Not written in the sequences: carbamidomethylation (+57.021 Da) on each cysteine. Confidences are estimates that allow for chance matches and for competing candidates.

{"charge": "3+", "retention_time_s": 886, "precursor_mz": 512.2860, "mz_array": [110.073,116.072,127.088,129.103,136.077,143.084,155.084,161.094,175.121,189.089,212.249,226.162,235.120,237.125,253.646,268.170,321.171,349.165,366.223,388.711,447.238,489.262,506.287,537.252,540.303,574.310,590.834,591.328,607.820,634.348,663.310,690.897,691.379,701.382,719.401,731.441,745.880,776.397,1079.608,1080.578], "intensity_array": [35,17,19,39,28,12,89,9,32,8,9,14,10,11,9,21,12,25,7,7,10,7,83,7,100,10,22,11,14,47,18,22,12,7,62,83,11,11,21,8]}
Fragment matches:
mz,ion
175.12,y1
506.29,y4
253.65,y4²⁺
731.44,y6
366.22,y6²⁺
1079.61,y10
540.30,y10²⁺
590.83,y11²⁺
634.35,y12²⁺
690.90,y13²⁺
719.40,y14²⁺
155.08,b2
268.17,b3
489.26,y4-NH3
127.09,a2
161.09,int(ST-CO)
189.09,int(ST)
235.12,int(HP)
349.17,int(PGGH)
110.07,imm(H)
Putative IDs:
#1 PGLSTPGGHPKPPHR - 99%
Calculated mass: 1533.8164 Da
Precursor mass error: +12.8 ppm
Share of listed intensity explained: 73%
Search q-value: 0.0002
Protein: Splicing factor, proline- and glutamine-rich (SFPQ, P23246)
Observed mass: 1533.836 Da
Cleavage: one end was not made by the enzyme

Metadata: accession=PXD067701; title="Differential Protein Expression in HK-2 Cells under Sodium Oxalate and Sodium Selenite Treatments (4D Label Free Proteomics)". Organism(s): Homo sapiens. Sample details: strain: HK-2; material: cells. Digestion protease: trypsin. Instrument and fragmentation method: Q Exactive, HCD.